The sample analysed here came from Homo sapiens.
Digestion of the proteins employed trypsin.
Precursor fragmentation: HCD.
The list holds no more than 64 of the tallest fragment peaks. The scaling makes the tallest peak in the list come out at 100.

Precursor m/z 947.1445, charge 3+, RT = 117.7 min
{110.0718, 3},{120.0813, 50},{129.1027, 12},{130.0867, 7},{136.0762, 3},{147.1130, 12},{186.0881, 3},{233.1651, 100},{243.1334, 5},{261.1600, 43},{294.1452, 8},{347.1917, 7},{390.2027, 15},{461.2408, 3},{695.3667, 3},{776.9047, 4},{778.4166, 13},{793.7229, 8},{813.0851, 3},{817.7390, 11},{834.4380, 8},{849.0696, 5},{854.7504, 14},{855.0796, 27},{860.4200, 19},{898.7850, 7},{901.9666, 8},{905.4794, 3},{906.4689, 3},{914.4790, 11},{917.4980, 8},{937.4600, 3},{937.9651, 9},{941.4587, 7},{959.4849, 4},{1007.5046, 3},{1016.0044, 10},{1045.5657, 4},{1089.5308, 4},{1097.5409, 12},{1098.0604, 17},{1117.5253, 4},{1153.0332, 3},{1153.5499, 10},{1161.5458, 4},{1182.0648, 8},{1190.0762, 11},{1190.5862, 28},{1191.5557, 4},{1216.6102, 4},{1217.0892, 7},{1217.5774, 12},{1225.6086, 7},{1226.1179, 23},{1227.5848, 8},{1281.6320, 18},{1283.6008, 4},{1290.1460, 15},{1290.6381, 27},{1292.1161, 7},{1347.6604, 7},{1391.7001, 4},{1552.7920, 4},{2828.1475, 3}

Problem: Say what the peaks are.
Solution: 147.1130 is y1, 347.1917 is y3, 917.4980 is y8, 1045.5657 is y9, 695.3667 is y13 2+, 1552.7920 is y14, 776.9047 is y14 2+, 901.9666 is y16 2+, 1016.0044 is y18 2+, 1097.5409 is y19 2+, 1190.0762 is y21 2+, 1225.6086 is y22 2+, 1290.1460 is y23 2+, 860.4200 is y23 3+, 261.1600 is b2, 390.2027 is b3, 461.2408 is b4, 129.1027 is y1-H2O, 130.0867 is y1-NH3, 1007.5046 is y18-NH3 2+, 1216.6102 is y22-H2O 2+, 1217.0892 is y22-NH3 2+, 1281.6320 is y23-NH3 2+, 233.1651 is a2, 941.4587 is precursor-NH3 3+, 186.0881 is GQ internal, 243.1334 is IE internal, 110.0718 is Imm-H, 120.0813 is Imm-F, 136.0762 is Imm-Y, 1190.5862 is y21 2+ isotope, 1290.6381 is y23 2+ isotope

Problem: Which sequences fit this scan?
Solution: FIEAGQYNNHLYGTSVQSVREVAEK (99%)